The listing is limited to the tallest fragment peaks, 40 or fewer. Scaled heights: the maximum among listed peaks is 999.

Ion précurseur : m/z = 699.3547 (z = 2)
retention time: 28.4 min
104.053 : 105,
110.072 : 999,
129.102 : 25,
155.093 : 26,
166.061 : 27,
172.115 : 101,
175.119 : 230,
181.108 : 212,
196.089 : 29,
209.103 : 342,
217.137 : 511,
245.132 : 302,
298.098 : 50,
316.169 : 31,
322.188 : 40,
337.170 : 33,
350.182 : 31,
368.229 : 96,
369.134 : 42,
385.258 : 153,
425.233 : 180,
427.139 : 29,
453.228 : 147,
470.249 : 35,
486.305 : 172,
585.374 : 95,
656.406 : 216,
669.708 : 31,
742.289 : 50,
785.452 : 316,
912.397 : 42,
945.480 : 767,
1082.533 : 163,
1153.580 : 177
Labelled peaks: 104.053 imm(M), 110.072 imm(H), 175.119 y1, 181.108 AH-28 internal, 209.103 AH internal, 217.137 a2, 245.132 b2, 298.098 HC(cam) internal, 316.169 b3, 322.188 LAH internal, 368.229 y3-17, 369.134 AHC(cam) internal, 385.258 y3, 425.233 a4, 427.139 HC(cam)E internal, 453.228 b4, 486.305 y4, 585.374 y5, 656.406 y6, 742.289 b6, 785.452 y7, 912.397 b8, 945.480 y8, 1082.533 y9, 1153.580 y10
Hits:
1. MLAHC(cam)EAVTPIR, 99%
Monoisotopic mass: 1396.6955 Da | Precursor error: -0.5 ppm | Cleavages seen: 9 of 11 | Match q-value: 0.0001 | Source protein: Enoyl-[acyl-carrier-protein] reductase [NADH] FabI (fabI, P0AEK5) | Residues: 206-217 | Protein's organism: Escherichia coli | Stretches of unproven order: M1-L2, P10-I11

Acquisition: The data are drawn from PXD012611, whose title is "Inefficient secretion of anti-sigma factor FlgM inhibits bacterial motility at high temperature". Organism(s): Escherichia coli. Recorded for this sample: run type: fraction series; material: cells; pool: peptides of all growth temperatures (37°C and 42°C); extract: high pH reversed-phase peptide fraction. Peptides were produced with trypsin as the protease. Note that the instrument was Q Exactive.